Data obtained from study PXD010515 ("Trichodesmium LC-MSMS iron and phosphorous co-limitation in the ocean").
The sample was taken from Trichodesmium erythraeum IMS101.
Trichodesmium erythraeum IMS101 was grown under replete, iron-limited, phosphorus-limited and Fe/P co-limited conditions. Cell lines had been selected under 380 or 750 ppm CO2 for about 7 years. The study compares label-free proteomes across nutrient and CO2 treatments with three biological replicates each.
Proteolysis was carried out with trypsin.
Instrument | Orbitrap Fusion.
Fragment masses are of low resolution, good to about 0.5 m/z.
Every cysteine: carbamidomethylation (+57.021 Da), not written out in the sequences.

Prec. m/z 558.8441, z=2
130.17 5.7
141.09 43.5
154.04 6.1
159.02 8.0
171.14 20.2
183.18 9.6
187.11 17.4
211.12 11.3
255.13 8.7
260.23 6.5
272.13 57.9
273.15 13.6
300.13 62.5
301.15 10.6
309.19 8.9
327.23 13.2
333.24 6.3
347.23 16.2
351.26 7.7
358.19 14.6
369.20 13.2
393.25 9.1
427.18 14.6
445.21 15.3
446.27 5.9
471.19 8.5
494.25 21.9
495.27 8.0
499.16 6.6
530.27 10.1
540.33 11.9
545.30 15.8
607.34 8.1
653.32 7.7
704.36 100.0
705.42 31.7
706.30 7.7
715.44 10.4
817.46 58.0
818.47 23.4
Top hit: LWLPLFSLK
ID confidence: 0.99
Theoretical neutral mass: 1115.6743 Da; Error: -0.6 ppm; Share of listed intensity explained: 55%; Cleavages seen: 6 of 8; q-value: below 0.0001; From protein: NfeD-like C-terminal domain-containing protein (Tery_0316, Q119N3); Position in protein: 58-66; Organism: Trichodesmium erythraeum; Observed mass: 1115.674 Da; Residues the ladder does not order: L1-W2, L8-K9
Fragment matches: 130.17 (y1-NH3); 159.02 (immonium W); 260.23 (y2); 272.13 (a2); 300.13 (b2); 347.23 (y3); 494.25 (y4); 495.27 (y4 M+1); 607.34 (y5); 704.36 (y6); 705.42 (y6 M+1); 817.46 (y7); 818.47 (y7 M+1)